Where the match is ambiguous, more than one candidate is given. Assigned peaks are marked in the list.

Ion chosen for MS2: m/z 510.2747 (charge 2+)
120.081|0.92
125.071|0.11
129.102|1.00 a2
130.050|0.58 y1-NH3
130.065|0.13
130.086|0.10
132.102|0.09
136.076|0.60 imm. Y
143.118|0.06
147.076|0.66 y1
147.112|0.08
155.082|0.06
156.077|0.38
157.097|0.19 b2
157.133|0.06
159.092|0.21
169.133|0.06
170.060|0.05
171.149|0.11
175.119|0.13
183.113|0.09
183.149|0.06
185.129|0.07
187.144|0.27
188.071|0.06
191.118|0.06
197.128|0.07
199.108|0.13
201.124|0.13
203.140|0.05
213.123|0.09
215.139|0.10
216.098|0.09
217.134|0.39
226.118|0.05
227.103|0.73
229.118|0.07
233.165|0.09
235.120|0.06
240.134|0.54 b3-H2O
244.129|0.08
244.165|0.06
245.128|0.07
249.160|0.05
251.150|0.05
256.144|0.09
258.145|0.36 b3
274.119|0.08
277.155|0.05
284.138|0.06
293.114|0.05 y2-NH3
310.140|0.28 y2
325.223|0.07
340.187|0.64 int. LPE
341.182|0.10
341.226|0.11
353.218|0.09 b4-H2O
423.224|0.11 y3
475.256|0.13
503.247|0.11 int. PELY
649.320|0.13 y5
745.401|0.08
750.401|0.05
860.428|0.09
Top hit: GVTLPELYQ (prob. 99%)
Mods: none; Molecular formula: C47H74N10O15; Calculated mass: 1018.5335 Da; Mass error: +1.3 ppm; Share of listed intensity explained: 45%; Backbone bonds with an ion: 6 of 8; From protein: Carnitine O-palmitoyltransferase 2, mitochondrial (Cpt2, P52825); Protein positions: 567-575; Termini: one end was not made by the enzyme; Stretches of unproven order: G1-V2, P5-E6

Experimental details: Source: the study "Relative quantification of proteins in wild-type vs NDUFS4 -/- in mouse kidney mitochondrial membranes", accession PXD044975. The sample was taken from Mus musculus. Sample conditions: material: kidney mitochondrial membranes; genotype: wild type; health: healthy; time: age 4-5 weeks. Enzyme: trypsin. The measurements used Q Exactive HF as the mass spectrometer and HCD for fragmentation.